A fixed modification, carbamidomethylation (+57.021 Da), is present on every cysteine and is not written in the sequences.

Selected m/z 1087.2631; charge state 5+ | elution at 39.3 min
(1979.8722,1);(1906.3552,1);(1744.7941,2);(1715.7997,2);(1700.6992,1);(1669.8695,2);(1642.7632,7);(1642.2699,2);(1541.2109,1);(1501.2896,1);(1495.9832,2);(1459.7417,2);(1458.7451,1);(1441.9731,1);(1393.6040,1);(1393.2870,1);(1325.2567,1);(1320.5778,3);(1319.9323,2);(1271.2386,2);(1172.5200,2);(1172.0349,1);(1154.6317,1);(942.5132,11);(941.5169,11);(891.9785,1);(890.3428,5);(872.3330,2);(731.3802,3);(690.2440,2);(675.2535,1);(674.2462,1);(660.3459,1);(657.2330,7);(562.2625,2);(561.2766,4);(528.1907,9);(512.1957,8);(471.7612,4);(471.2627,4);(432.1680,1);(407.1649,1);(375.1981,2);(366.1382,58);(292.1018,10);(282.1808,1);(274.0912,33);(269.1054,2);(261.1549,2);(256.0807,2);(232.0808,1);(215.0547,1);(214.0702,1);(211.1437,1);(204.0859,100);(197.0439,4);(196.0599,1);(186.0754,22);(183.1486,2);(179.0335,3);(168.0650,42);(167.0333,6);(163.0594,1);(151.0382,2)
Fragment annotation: no ion series assigned
ID: unassigned
Neutral mass: 5431.279 Da

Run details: Protease: trypsin. Tandem mass spectra were obtained by HCD.